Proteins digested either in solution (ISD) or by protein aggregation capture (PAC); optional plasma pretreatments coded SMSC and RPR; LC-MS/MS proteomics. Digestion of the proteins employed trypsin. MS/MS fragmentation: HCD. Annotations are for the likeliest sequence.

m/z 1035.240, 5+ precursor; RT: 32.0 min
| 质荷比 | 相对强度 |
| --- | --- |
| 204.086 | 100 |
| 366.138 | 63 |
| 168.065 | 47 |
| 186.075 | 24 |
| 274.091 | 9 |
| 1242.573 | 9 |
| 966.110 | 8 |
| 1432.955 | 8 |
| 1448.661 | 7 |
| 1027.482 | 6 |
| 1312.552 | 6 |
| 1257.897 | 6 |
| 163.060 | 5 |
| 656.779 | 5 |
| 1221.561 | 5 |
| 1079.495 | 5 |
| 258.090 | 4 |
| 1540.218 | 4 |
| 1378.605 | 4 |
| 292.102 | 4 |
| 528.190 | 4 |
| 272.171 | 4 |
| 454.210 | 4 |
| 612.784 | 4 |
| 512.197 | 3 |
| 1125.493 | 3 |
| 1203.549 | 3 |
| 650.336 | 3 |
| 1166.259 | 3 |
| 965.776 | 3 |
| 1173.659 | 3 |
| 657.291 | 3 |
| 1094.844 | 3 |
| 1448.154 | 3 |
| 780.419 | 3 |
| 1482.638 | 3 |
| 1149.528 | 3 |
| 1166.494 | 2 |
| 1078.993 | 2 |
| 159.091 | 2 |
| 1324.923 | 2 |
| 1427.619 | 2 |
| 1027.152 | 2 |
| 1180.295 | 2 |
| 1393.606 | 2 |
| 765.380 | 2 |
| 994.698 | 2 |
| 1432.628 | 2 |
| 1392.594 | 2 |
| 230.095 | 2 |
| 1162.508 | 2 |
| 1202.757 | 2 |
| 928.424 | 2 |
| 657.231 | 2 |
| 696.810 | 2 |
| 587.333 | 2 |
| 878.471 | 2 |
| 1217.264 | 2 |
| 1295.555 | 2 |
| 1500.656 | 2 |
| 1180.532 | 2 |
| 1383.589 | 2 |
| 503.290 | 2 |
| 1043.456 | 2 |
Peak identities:
- 650.34: y6
- 928.42: y8 +YD
- 1043.46: y9 +D
- 1312.55: y12 +PGD
- 656.78: y12^2+
- 1383.59: y13 +A
- 765.38: b8
- 878.47: b9 +I
- 168.07: HexNAc-2H2O oxonium
- 186.08: HexNAc-H2O oxonium
- 204.09: HexNAc oxonium
- 366.14: HexHexNAc oxonium
- 512.20: HexHexNAcFuc oxonium
- 528.19: Hex2HexNAc oxonium
- 1027.15: Y1^3+
- 1094.84: Y2^3+
- 1540.22: Y1^2+
- 159.09: imm. W
- 1027.48: Y1^3+ isotope
Proposed peptide: AEIHGGSLINLTWTAPGDDYDHGTAHK, glycosylated (about 2296 Da of glycan, composition uncertain) (fairly confident)
Observed mass: 5171.164 Da